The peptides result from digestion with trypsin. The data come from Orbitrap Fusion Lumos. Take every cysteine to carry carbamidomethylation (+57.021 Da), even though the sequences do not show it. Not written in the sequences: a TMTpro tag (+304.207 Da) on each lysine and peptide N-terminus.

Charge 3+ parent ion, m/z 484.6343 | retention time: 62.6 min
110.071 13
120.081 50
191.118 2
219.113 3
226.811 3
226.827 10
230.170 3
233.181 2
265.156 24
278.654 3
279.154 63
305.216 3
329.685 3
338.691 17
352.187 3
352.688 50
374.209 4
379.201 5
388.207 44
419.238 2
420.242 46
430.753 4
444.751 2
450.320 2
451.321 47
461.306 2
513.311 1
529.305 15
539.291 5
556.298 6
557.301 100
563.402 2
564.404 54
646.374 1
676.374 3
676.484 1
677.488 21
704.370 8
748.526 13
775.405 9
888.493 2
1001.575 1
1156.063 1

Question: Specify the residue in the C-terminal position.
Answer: It is lysine (K).

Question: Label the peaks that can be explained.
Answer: y1 +K at 451.321, y2 +L at 564.404, y3 +I at 677.488, y4 +A at 748.526, b1 +D at 420.242, b2 +H at 557.301, b2 2+ at 279.154, b3 +F at 704.370, b3 2+ at 352.688, b4 +A at 775.405, b4 2+ at 388.207, b5 +I at 888.493, b5 2+ at 444.751, b6 +L at 1001.575, b2-H2O at 539.291, b4-H2O 2+ at 379.201, a2 at 529.305, a3 at 676.374, internal FA-CO at 191.118, internal FA at 219.113, imm(H) at 110.071, imm(F) at 120.081, tag ion at 305.216

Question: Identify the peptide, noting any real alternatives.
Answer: DHFAILK
P(correct): 99%
Competing matches: none

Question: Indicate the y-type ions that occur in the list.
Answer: y1, y2, y3 and y4.

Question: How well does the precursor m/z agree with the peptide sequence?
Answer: Theoretical m/z = 484.6337, thus error = +1.2 ppm.

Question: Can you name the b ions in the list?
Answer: b1, b2, b3, b4, b5 and b6.